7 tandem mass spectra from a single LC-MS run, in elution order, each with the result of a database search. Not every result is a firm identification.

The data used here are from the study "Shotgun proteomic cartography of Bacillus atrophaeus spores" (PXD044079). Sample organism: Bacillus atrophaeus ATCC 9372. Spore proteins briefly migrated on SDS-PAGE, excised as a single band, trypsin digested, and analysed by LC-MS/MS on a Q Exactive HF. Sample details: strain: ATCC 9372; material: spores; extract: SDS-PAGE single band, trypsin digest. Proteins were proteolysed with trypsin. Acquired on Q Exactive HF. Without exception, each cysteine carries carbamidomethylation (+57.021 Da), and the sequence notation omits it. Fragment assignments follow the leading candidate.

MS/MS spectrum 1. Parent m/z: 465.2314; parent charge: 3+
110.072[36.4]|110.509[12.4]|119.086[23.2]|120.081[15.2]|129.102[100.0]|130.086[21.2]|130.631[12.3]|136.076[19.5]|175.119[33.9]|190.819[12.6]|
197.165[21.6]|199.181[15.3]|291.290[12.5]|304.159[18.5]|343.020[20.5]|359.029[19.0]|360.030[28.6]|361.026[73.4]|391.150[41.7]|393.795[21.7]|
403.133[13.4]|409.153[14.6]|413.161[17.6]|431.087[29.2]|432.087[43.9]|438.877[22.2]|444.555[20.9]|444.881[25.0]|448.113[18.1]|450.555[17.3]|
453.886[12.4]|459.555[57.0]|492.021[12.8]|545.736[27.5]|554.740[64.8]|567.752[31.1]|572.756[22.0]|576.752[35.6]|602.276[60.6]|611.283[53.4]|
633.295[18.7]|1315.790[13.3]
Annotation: precursor-NH3+++ 459.555; y(10)++ 576.752; y(1) 175.119; y(10)-H2O++ 567.752; imm. Y 136.076; y(11)++ 633.295; b(5)++ 304.159
Top candidate: KIIVDTYGGYAR + a calcium ion in place of two protons (+37.947 Da) (site open) (low, 40%)

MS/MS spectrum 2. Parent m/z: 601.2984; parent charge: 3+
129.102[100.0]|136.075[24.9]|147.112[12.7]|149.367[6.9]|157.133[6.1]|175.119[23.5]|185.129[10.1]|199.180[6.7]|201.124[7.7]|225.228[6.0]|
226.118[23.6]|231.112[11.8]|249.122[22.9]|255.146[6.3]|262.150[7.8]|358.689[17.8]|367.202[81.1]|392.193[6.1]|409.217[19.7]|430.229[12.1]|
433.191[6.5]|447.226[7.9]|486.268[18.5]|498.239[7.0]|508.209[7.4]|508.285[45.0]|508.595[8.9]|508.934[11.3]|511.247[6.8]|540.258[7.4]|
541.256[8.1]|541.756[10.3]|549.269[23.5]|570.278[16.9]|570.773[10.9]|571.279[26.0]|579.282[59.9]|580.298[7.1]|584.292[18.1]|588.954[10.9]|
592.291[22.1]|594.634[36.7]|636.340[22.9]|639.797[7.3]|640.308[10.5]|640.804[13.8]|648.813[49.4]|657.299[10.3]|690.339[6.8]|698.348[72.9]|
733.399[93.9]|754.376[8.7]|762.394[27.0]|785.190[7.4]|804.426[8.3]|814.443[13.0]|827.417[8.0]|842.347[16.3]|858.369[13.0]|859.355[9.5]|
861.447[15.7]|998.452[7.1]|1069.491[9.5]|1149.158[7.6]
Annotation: y(6) 733.399; y(6)++ 367.202; y(4) 508.285; imm. Y 136.075; int GAP 226.118; y(1) 175.119; y(5) 636.340; y(3) 409.217; y(6)-NH3++ 358.689; b(7) 842.347; y(8) 861.447; b(10) 1069.491; y(7) 804.426; b(9) 998.452; y(3)-NH3 392.193
Top candidate: EFKVEANVGAPQVAYR, carrying an aluminium ion in place of three protons (+23.958 Da) at an undetermined site (fairly high, 90%)

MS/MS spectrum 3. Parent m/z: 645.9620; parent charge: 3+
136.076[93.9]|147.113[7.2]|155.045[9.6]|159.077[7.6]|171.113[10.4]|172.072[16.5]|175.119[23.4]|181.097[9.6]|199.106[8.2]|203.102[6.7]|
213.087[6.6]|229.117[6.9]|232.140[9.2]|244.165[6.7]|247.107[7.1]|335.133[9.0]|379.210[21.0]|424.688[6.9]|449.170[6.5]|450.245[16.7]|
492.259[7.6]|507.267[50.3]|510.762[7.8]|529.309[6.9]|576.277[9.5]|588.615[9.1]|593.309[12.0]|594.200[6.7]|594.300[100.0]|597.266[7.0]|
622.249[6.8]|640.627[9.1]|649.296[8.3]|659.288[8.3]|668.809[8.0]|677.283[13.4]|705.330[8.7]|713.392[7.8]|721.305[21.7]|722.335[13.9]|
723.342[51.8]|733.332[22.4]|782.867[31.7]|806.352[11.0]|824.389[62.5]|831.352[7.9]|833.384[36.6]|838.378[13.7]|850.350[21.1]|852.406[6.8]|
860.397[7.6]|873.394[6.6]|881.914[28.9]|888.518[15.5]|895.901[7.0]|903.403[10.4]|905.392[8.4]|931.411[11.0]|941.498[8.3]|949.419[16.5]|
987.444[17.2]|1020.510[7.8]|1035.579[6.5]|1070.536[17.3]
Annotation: y(6) 594.300; imm. Y 136.076; y(8) 824.389; y(7) 723.342; y(5) 507.267; y(1) 175.119; b(7) 721.305; b(8) 850.350; y(3) 379.210; y(9) 987.444; y(4) 450.245; b(2) 172.072; b(9) 949.419; b(9)-H2O 931.411; int PT-CO 171.113; b(2)-NH3 155.045; int PT-H2O 181.097; y(2) 232.140; y(7)-H2O 705.330; int PT 199.106; int VE 229.117
Top candidate: GNPTVEVEVYTESGAFGR with an aluminium ion in place of three protons (+23.958 Da); the site is not settled (fairly high, 90%)

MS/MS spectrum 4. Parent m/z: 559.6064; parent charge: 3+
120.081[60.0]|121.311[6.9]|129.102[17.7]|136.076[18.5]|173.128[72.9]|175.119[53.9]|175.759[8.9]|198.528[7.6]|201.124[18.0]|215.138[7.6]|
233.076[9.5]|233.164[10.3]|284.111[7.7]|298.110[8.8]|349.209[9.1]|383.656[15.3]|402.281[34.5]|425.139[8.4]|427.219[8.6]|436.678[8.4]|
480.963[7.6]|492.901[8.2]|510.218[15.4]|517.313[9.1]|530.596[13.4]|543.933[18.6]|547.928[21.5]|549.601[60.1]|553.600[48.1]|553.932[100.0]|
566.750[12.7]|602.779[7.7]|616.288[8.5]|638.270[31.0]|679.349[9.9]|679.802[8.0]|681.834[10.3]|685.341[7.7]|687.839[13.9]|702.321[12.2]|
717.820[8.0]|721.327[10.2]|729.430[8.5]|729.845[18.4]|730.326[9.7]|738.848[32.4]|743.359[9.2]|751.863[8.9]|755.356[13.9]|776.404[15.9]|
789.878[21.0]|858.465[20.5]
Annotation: -
Top candidate: unidentified

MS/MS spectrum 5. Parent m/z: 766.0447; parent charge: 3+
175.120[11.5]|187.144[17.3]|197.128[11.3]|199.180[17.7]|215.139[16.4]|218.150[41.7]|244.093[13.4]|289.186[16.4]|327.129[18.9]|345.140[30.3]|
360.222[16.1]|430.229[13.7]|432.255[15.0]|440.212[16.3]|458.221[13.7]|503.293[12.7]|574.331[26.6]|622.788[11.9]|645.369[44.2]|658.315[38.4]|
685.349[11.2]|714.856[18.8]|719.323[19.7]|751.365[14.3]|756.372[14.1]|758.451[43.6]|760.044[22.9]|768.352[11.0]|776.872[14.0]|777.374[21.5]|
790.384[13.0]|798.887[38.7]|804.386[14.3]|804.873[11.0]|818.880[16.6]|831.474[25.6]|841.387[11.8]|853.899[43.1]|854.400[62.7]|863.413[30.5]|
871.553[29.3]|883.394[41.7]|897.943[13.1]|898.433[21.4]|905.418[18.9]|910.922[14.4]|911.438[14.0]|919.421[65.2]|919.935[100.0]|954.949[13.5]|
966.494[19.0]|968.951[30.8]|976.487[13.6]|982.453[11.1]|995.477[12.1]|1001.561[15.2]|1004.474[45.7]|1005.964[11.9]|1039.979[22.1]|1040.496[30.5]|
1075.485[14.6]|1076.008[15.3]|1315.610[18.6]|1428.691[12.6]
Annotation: y(19)++ 919.935; y(18)-H2O++ 854.400; y(2) 218.150; y(18)++ 863.413; b(4) 345.140; y(9) 831.474; precursor-H2O+++ 760.044; b(4)-H2O 327.129; y(3) 289.186; b(5)-H2O 440.212; y(4) 360.222; y(22)-NH3++ 1076.008; y(11) 1001.561; y(19)-NH3++ 911.438; b(5) 458.221; a(5) 430.229; y(20)++ 976.487; b(3) 244.093
Top candidate: AGDTIIEPTSGNTGIGLAMVAAAK with a calcium ion in place of two protons (+37.947 Da); the site is not settled (low, 40%)

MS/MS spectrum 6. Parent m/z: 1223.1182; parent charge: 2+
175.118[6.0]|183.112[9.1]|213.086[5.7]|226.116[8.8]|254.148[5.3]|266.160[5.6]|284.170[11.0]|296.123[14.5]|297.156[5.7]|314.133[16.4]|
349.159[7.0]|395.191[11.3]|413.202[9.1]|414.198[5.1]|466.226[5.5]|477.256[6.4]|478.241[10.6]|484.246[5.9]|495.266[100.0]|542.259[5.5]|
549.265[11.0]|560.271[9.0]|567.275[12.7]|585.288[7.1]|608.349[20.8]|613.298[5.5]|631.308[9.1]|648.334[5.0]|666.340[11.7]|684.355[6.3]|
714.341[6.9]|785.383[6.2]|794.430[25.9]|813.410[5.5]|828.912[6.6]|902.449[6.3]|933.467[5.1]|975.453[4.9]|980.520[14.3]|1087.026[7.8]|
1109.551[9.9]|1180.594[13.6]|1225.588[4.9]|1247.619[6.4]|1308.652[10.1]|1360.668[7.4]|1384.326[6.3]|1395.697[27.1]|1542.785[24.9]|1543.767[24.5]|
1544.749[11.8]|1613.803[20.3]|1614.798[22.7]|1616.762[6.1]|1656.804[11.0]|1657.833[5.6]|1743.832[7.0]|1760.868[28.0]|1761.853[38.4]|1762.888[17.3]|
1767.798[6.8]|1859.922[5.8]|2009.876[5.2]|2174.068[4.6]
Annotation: y(4) 495.266; y(15) 1760.868; y(12) 1395.697; y(6) 794.430; y(13) 1542.785; y(14) 13C 1614.798; y(5) 608.349; y(14) 1613.803; int PDT 314.133; int PDT-H2O 296.123; y(8) 980.520; y(10) 1180.594; b(6)-H2O 567.275; b(7)-H2O 666.340; y(2) 284.170; y(4)-NH3 478.241; y(11) 1308.652; b(2)-H2O 183.112; int PDTV 413.202; int PDTVFA 631.308; int PDTVF 560.271; y(19)++ 1087.026; b(6) 585.288; int PNH 349.159; y(15)-NH3 1743.832; y(4)-H2O 477.256; b(7) 684.355; b(9) 902.449; b(5) 484.246; y(16) 1859.922; int PD 213.086; y(2)-H2O 266.160; b(8)-H2O 813.410; b(5)-H2O 466.226; b(3)-H2O 254.148
Top candidate: VTAPDTVFAFSQAESVWLPNHK picked at isotope +1 (high, 99%)

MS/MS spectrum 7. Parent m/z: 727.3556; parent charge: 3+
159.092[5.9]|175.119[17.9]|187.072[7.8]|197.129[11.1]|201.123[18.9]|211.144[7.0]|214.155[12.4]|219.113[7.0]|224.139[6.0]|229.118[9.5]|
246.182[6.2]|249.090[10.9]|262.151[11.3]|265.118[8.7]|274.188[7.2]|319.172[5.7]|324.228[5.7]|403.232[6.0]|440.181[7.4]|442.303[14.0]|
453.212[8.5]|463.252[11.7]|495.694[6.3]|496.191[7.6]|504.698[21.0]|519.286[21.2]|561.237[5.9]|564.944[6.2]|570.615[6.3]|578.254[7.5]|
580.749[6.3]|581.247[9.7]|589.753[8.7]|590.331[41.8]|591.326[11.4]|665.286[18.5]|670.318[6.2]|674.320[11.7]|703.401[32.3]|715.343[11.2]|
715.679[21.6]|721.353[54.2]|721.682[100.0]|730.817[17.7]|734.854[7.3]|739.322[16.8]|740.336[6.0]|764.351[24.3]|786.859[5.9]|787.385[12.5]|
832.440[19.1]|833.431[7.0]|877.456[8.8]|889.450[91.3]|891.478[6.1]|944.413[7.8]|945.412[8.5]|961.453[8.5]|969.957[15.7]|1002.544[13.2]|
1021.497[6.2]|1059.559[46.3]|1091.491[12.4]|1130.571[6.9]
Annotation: precursor-NH3+++ 721.682; precursor-H2O+++ 721.353; y(11) 1059.559; y(6) 590.331; y(7) 703.401; y(5) 519.286; y(8) 832.440; int SI 201.123; y(1) 175.119; y(18)++ 969.957; y(10) 1002.544; a(2) 214.155; b(4)-H2O 453.212; y(18)-NH3++ 961.453; int GE 187.072; y(14)++ 734.854; b(2)-H2O 224.139; y(3) 319.172
Top candidate: QLNDQIEEIGIGEIASISGR plus a calcium ion in place of two protons (+37.947 Da), site not determined (fairly high, 90%)